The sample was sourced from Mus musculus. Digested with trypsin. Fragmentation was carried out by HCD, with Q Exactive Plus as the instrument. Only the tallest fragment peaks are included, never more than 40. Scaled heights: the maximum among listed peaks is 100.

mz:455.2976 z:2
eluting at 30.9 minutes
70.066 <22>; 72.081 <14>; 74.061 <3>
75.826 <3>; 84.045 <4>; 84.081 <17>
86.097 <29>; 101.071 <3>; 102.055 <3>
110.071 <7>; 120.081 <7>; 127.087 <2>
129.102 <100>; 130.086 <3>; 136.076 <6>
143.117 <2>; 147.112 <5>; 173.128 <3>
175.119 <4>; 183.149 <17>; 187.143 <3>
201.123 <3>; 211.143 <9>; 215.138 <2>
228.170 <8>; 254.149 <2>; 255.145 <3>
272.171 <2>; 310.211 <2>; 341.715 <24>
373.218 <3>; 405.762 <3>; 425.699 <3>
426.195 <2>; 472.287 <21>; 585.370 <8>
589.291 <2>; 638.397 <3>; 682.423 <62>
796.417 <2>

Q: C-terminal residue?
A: Arginine (R).

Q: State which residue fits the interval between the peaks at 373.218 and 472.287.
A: The residue mass of valine (V) is 99.068, which matches the gap of 99.069.

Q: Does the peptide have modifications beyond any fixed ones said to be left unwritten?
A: None.

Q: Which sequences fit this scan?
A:
  VKPIVTPR: near certain, 99%

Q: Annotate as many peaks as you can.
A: immonium P 70.066 | immonium V 72.081 | immonium T 74.061 | immonium K-NH3 84.081 | immonium L/I 86.097 | int VT-CO 173.128 | y1 175.119 | int VT 201.123 | b2-NH3 211.143 | b2 228.170 | y2-NH3 255.145 | y2 272.171 | int PIV 310.211 | y6 2+ 341.715 | y3 373.218 | y7 2+ 405.762 | y4 472.287 | y5 585.370 | y6 682.423

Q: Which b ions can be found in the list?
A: b2.